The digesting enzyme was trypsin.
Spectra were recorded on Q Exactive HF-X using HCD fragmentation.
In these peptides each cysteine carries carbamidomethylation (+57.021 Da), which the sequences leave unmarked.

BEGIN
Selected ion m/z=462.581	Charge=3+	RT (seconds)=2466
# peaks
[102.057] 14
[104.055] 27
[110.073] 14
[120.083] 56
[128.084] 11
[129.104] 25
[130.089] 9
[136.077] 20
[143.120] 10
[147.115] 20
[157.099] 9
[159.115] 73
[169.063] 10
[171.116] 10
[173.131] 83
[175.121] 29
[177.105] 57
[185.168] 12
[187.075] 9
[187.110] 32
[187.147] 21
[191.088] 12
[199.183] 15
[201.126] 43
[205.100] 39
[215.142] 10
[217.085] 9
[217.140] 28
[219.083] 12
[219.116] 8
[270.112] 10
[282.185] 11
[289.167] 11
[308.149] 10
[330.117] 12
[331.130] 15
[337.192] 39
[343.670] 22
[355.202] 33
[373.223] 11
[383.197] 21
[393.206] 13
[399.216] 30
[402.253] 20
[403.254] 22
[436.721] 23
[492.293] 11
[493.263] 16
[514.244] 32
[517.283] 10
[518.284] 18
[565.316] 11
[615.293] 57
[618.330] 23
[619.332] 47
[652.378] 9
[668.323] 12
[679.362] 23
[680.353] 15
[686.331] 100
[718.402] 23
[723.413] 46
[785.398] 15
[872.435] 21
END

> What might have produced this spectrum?
EGTLLSVATDSHR, 0.99

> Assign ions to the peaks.
  102.057 a1
  110.073 immonium H
  169.063 b2-H2O
  175.121 y1
  187.075 b2
  270.112 b3-H2O
  308.149 y5++
  343.670 y6++
  383.197 b4-H2O
  393.206 y7++
  399.216 y3
  436.721 y8++
  493.263 y9++
  514.244 y4
  615.293 y5
  668.323 y6-H2O
  686.331 y6
  785.398 y7
  872.435 y8
Looks chimeric with: GFVTDIGGR [z=2] - b2 205.100, y3 289.167, y4 402.253, y5 517.283, y6 618.330